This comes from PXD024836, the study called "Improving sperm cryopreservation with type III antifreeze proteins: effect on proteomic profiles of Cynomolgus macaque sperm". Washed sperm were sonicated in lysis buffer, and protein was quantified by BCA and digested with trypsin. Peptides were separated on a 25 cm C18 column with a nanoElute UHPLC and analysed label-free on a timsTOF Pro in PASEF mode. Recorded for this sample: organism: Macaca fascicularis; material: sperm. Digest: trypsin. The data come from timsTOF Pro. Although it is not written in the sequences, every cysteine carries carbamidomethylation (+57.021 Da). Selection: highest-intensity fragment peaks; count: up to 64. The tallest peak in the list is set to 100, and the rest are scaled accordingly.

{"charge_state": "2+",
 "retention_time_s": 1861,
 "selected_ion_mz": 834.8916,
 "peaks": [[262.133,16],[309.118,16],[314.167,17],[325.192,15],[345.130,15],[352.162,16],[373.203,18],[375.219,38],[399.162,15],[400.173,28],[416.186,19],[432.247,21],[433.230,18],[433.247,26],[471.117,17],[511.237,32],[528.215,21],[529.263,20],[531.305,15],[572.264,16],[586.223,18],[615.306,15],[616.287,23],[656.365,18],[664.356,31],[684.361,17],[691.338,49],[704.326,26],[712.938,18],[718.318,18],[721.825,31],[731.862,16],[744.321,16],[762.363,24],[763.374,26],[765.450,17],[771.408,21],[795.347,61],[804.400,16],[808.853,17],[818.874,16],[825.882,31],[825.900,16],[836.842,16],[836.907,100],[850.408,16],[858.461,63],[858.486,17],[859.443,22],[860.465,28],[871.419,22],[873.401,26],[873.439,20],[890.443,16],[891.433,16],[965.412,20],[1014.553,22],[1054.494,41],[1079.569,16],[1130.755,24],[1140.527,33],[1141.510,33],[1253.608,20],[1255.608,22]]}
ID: EQSALSYQACVGIDK (near certain)
Mods: only the fixed ones; Molecular formula: C70H113N19O26S; Precursor mass error: -8.3 ppm; Cleavages seen: 10 of 14; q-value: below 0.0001; Precursor neutral mass: 1667.769 Da; Residues whose order the peaks leave open: E1-A4, D14-K15
Assignments:
262.133 y(2)
375.219 y(3)
432.247 y(4)
511.237 b(5)-H2O
529.263 b(5)
531.305 y(5)
616.287 b(6)
691.338 y(6)
762.363 y(7)
825.900 p-H2O++
873.401 y(8)-NH3
890.443 y(8)
1140.527 y(10)
1253.608 y(11)